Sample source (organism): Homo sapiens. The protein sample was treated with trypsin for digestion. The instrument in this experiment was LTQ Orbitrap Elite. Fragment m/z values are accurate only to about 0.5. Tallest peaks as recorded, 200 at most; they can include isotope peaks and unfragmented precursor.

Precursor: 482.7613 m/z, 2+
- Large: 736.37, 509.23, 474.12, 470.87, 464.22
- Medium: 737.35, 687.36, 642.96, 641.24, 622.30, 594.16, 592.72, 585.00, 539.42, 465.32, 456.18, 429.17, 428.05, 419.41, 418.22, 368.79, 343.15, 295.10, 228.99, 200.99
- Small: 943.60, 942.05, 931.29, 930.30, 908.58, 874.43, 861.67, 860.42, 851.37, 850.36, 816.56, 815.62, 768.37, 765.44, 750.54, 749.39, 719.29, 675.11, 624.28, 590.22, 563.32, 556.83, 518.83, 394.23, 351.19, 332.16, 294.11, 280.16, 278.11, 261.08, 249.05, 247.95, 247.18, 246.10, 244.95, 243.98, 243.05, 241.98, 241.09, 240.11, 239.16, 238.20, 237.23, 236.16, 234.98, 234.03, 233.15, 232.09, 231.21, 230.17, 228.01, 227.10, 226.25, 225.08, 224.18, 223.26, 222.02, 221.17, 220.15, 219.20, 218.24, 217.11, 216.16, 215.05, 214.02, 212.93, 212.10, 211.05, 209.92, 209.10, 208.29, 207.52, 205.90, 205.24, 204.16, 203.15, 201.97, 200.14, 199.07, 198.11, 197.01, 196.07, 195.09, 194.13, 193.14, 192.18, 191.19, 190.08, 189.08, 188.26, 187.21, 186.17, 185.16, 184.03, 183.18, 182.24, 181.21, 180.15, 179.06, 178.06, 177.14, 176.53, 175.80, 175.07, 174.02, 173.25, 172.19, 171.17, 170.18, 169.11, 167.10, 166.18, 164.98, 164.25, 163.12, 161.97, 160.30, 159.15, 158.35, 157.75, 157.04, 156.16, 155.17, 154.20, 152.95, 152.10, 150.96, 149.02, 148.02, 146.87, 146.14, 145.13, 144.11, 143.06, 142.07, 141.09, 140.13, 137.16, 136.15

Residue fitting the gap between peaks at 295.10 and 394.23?
The match is valine (V): gap 99.13, residue mass 99.07.

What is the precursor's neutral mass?
Result 963.508 Da; calc: (m/z − 1.00728) × 2.

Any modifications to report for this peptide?
Yes - a heavy SILAC label on R8.

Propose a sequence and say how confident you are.
IDNLDVNR[Label:13C(6)]
Conf.: near certain

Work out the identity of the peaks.
181.21	y1
295.10	y2
394.23	y3
509.23	y4
622.30	y5
736.37	y6
368.79	y6 2+
228.99	b2
343.15	b3
456.18	b4
278.11	y2-NH3
719.29	y6-NH3
200.99	a2
474.12	parent-H2O 2+
737.35	y6 iso1

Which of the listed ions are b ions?
b2, b3 and b4.

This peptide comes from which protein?
PC4 and SFRS1-interacting protein (PSIP1, O75475), residues 365 to 372.

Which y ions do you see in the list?
y1, y2, y3, y4, y5 and y6.

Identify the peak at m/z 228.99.
It is b2 at m/z 228.99: the first 2 residues (ID), charge 1+.